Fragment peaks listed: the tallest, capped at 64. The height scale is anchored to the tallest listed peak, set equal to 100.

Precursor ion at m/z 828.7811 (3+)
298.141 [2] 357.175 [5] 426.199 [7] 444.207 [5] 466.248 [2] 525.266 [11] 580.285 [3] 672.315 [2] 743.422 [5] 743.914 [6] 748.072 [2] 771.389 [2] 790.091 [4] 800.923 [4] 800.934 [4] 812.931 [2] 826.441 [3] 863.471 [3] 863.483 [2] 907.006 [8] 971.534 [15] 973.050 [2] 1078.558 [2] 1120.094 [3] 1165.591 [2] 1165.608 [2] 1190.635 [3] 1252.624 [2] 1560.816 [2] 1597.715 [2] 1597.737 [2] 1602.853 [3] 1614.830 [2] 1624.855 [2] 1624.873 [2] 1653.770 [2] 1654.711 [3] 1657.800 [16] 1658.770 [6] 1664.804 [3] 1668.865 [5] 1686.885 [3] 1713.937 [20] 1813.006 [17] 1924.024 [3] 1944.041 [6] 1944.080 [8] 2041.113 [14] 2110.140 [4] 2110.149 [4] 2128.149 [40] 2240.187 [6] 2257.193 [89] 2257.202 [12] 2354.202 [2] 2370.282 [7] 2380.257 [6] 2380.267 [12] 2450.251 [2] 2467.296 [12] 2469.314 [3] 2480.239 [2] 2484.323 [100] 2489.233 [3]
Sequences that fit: {"NIESVEVIDGSGRVVNQIRGTNK": "90%"}
Modified residues: none
Chemical formula: C103H178N34O37
Monoisotopic mass: 2483.3092 Da
Cleavages seen: 10 of 22
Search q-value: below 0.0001
Species: Chryseobacterium nematophagum
Stretches of unproven order: G10-N16, Q17-K23
What each peak is:
298.141 [2](?) 357.175 [5](b3) 426.199 [7](b4-H2O) 444.207 [5](b4) 466.248 [2](?) 525.266 [11](b5-H2O) 580.285 [3](?) 672.315 [2](b6) 743.422 [5](y14^2) 743.914 [6](?) 748.072 [2](?) 771.389 [2](b7) 790.091 [4](?) 800.923 [4](?) 800.934 [4](y15^2) 812.931 [2](?) 826.441 [3](?) 863.471 [3](?) 863.483 [2](?) 907.006 [8](y17^2) 971.534 [15](y18^2) 973.050 [2](?) 1078.558 [2](?) 1120.094 [3](y21-H2O^2) 1165.591 [2](?) 1165.608 [2](?) 1190.635 [3](?) 1252.624 [2](?) 1560.816 [2](?) 1597.715 [2](?) 1597.737 [2](?) 1602.853 [3](?) 1614.830 [2](?) 1624.855 [2](?) 1624.873 [2](?) 1653.770 [2](?) 1654.711 [3](?) 1657.800 [16](?) 1658.770 [6](?) 1664.804 [3](?) 1668.865 [5](b16) 1686.885 [3](?) 1713.937 [20](y16) 1813.006 [17](y17) 1924.024 [3](y18-H2O) 1944.041 [6](?) 1944.080 [8](?) 2041.113 [14](y19) 2110.140 [4](y20-H2O) 2110.149 [4](?) 2128.149 [40](y20) 2240.187 [6](y21-NH3) 2257.193 [89](y21) 2257.202 [12](?) 2354.202 [2](?) 2370.282 [7](y22) 2380.257 [6](?) 2380.267 [12](?) 2450.251 [2](?) 2467.296 [12](?) 2469.314 [3](?) 2480.239 [2](?) 2484.323 [100](precursor) 2489.233 [3](?)

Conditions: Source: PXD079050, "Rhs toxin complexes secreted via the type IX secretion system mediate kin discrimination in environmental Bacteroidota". Species: Chryseobacterium nematophagum. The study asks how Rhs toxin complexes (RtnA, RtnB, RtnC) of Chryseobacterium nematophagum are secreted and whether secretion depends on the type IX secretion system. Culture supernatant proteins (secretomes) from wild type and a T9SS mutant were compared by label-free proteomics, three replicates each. The sample: material: culture supernatant (secreted proteins); genotype: wild type; time: overnight culture; extract: TCA precipitation. Protease for the digest: trypsin. Measurements were performed with timsTOF HT as the instrument.